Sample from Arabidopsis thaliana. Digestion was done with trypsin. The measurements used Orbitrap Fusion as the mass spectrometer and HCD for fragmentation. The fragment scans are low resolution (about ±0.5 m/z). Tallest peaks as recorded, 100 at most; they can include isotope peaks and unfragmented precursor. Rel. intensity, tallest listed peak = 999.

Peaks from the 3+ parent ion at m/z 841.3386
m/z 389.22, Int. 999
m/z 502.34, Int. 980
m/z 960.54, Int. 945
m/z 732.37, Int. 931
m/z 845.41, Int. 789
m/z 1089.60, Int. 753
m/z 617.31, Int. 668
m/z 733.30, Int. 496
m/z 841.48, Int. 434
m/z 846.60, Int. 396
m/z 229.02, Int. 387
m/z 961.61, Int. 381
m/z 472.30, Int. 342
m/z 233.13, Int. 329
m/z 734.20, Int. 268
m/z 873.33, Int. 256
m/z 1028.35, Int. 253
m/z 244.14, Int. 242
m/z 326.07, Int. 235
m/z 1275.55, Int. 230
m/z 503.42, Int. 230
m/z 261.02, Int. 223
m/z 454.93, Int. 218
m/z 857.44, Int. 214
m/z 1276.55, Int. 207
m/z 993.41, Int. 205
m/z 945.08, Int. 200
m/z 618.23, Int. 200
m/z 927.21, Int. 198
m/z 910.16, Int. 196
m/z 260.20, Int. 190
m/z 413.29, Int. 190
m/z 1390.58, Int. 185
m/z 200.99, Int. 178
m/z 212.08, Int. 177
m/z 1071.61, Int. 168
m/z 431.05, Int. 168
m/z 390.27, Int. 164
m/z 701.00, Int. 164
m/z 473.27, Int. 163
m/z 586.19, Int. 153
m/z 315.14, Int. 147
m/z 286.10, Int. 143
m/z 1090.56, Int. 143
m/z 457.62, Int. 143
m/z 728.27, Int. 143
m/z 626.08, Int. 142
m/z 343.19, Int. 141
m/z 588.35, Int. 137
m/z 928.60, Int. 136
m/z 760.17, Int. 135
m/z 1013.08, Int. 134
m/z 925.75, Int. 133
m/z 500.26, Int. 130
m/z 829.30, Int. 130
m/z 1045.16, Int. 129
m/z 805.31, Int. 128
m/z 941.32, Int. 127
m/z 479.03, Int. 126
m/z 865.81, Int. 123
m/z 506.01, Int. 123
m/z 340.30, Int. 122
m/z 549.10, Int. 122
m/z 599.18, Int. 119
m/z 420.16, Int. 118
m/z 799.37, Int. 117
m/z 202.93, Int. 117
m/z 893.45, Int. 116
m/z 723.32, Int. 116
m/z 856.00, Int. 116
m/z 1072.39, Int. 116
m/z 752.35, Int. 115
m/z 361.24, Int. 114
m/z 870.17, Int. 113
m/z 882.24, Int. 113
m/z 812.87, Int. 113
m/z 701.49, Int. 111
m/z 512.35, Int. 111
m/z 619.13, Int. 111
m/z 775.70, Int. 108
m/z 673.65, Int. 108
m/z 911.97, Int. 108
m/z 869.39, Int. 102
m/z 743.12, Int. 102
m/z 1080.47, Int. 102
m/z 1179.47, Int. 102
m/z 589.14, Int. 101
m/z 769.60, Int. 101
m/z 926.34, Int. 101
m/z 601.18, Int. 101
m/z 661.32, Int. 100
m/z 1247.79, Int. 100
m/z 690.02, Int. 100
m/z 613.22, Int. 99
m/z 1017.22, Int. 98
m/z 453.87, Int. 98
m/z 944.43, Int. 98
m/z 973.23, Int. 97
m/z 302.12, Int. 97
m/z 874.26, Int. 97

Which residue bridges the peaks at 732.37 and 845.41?
For a gap of 113.04, the match is leucine or isoleucine (L/I), with residue mass 113.08.

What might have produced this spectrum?
NNNENGDDATSDGEEDLDDLRVD [99%]

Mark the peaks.
389.22 -> y3 | 502.34 -> y4 | 960.54 -> y8 | 732.37 -> y6 | 845.41 -> y7 | 1089.60 -> y9 | 617.31 -> y5 | 733.30 -> y6 isotope | 846.60 -> y7 isotope | 229.02 -> b2 | 961.61 -> y8 isotope | 472.30 -> b4 | 233.13 -> y2 | 873.33 -> b8 | 1028.35 -> b10-NH3 | 1275.55 -> y11 | 503.42 -> y4 isotope | 1276.55 -> y11 isotope | 618.23 -> y5 isotope | 1390.58 -> y12 | 212.08 -> b2-NH3 | 390.27 -> y3 isotope | 586.19 -> b5 | 315.14 -> a3 | 343.19 -> b3 | 926.34 -> b9-H2O | 944.43 -> b9 or b18-H2O^2 | 874.26 -> b8 isotope

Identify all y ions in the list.
y2, y3, y4, y5, y6, y7, y8, y9, y11 and y12.

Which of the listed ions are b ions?
b2, b3, b4, b5 and b8.

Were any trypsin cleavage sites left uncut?
Missed sites: 1, after R21.